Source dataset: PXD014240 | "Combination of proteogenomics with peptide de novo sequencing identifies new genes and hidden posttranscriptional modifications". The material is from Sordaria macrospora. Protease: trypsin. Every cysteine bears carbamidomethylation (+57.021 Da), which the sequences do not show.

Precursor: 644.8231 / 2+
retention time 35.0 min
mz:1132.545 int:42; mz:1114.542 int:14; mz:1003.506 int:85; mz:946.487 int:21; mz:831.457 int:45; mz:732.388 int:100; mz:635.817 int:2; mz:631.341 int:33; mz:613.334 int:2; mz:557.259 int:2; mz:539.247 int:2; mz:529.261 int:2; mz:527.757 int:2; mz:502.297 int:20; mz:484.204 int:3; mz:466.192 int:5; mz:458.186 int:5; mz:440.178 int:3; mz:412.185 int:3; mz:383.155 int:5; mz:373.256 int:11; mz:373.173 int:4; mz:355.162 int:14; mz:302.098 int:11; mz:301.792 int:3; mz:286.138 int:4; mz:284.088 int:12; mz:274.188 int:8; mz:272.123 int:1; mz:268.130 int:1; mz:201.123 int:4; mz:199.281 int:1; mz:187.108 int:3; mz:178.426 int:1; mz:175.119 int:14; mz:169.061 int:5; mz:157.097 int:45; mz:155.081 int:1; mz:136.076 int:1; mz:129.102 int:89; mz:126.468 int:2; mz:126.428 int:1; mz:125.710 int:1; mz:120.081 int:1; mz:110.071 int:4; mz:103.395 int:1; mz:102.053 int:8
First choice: GVEGDVTEEVVR
Confidence in the match: 0.99
Elemental formula: C53H89N15O22; Mass error: +0.8 ppm; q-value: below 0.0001; Protein match: D-3-phosphoglycerate dehydrogenase (SMACR_03452, A0A8S8ZXM4); Residues: 625-636; Neutral mass: 1287.632 Da
Annotation: 732.39 y6, 129.10 a2, 1003.51 y9, 157.10 b2, 831.46 y7, 1132.55 y10, 631.34 y5, 946.49 y8, 502.30 y4, 1114.54 b11, 175.12 y1, 284.09 internal EGD-H2O, 373.26 y3, 302.10 internal EGD, 274.19 y2, 458.19 b5, 373.17 internal GDVT, 286.14 b3, 201.12 internal VT, 440.18 b5-H2O, 635.82 precursor-H2O^2+, 613.33 y5-H2O, 539.25 b6-H2O, 529.26 a6, 557.26 b6, 272.12 internal GDV, 268.13 b3-H2O